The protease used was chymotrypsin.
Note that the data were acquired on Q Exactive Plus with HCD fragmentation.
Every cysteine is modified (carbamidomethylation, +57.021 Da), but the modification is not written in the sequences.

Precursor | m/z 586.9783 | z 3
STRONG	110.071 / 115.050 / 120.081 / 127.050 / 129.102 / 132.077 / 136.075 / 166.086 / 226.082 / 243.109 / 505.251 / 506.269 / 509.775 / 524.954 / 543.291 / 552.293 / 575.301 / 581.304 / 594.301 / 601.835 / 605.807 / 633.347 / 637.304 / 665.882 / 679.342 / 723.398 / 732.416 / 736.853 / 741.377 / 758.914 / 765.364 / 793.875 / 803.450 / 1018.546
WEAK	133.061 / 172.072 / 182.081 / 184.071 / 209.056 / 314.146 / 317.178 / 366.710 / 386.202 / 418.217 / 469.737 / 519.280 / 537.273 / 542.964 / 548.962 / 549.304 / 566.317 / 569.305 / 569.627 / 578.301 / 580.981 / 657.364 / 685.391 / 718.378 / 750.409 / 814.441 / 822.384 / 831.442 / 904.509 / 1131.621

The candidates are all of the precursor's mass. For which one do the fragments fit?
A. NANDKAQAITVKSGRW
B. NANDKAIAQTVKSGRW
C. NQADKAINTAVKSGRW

It is C, NQADKAINTAVKSGRW. Counting the matched b and y ions gives 6 for A, 6 for B and 18 for C.

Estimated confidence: confident
Explained peaks:
ion	m/z
y3+	418.217
y4+	505.251
y5+	633.347
y5++	317.178
y6+	732.416
y6++	366.710
y7+	803.450
y8+	904.509
y9+	1018.546
y9++	509.775
y10+	1131.621
y10++	566.317
y11++	601.835
y12++	665.882
y13++	723.398
y14++	758.914
y15+++	548.962
b2+	243.109
b3+	314.146
y12-NH3++	657.364
y14-NH3++	750.409
b2-NH3+	226.082
b9-H2O++	469.737
parent-H2O+++	580.981
parent-NH3+++	581.304
int(ADKA)	386.202